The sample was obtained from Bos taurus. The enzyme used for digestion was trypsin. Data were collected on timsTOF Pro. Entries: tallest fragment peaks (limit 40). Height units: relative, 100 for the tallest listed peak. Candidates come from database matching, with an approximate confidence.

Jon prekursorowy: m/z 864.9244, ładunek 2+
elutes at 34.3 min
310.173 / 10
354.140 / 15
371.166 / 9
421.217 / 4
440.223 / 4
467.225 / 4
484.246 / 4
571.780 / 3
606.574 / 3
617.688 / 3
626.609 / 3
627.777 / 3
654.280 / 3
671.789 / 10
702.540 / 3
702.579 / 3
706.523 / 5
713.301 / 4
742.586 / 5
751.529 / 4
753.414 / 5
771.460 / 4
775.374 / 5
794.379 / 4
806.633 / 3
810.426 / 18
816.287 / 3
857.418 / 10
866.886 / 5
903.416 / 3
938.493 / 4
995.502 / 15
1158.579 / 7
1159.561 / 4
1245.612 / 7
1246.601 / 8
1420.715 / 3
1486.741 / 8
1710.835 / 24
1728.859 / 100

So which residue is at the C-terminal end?
K, that is, lysine.

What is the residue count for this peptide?
The peptide has 16 residues.

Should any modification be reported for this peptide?
No modification to report.

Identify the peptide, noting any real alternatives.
{"QNQISYGQGSGTVVYK": "confident, 99%"}

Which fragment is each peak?
y2 310.173, b3-NH3 354.140, b3 371.166, b4-NH3 467.225, b4 484.246, y7 753.414, y8 810.426, y9 938.493, y10 995.502, y11 1158.579, y12 1245.612, y14 1486.741

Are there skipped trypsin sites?
The peptide contains none.

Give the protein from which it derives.
Olfactomedin 4 (OLFM4, F1MVJ8), residues 350 to 365.